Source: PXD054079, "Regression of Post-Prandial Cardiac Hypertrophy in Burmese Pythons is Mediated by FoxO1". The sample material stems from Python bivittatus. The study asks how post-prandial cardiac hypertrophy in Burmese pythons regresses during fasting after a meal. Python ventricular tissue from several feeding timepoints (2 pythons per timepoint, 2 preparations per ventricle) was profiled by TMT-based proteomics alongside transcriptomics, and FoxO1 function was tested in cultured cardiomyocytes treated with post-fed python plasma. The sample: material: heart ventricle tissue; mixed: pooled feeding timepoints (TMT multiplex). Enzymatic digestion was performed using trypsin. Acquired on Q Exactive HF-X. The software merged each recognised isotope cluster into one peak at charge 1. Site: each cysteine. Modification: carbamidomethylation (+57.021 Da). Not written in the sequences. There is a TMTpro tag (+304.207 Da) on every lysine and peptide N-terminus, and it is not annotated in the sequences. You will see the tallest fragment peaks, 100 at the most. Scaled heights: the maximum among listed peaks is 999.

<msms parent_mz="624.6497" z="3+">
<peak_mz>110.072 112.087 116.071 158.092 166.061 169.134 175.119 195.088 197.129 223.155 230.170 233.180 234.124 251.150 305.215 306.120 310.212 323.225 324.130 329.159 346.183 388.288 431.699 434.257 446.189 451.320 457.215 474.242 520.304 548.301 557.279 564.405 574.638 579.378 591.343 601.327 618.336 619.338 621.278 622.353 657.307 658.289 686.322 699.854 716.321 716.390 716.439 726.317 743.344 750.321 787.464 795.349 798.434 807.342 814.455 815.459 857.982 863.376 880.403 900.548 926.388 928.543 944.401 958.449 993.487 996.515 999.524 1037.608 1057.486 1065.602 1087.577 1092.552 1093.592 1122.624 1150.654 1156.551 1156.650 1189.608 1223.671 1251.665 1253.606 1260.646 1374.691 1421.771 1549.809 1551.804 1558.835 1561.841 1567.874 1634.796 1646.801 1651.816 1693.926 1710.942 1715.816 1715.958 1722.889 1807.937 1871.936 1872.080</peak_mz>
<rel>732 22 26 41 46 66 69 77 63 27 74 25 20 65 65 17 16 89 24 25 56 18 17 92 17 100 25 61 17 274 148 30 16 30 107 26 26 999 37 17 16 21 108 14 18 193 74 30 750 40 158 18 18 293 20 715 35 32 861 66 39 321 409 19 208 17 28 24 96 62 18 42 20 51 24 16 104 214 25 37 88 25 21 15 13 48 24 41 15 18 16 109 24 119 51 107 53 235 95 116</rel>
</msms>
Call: ENAPVIHGEM[Oxidation]QGGGR
Assignment confidence: high, 99%
PTMs: oxidation on M10
Chemical formula: C71[13C]7H127N23[15N]2O26S
Theoretical neutral mass: 1870.9280 Da
Error: -0.4 ppm
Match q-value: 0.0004
From protein: Complement C3 (C3, A0A9F2KVZ1)
Position in protein: 1111-1125
Organism: Python bivittatus
Observed mass: 1870.927 Da
Fragment ions: imm. H = 110.072, imm. R-NH3 = 112.087, y1-NH3 = 158.092, int. PV-CO = 169.134, y1 = 175.119, int. HG = 195.088, int. PV = 197.129, int. IH-CO = 223.155, int. IH = 251.150, whole tag = 305.215, int. HGE-H2O = 306.120, int. PVI = 310.212, int. HGE = 324.130, y4-NH3 = 329.159, y4 = 346.183, b1 = 434.257, y5-NH3 = 457.215, y5 = 474.242, a2 = 520.304, b2 = 548.301, y6-CH4SO = 557.279, a3 = 591.343, b3-H2O = 601.327, b3 = 619.338, y6 = 621.278, y7-CH4SO = 686.322, b10++ = 699.854, b4 = 716.390, y8-CH4SO = 743.344, y7 = 750.321, a5 = 787.464, b5-NH3 = 798.434, y8 = 807.342, b5 = 815.459, y9-CH4SO = 880.403, a6 = 900.548, y9-H2O = 926.388, b6 = 928.543, y9 = 944.401, y10-CH4SO = 993.487, a7 = 1037.608, y10 = 1057.486, b7 = 1065.602, y11-CH4SO = 1092.552, b8 = 1122.624, y11 = 1156.551, y12-CH4SO = 1189.608, a9 = 1223.671, b9 = 1251.665, y12 = 1253.606, y13-CH4SO = 1260.646, y14-CH4SO = 1374.691, precursor = 1871.936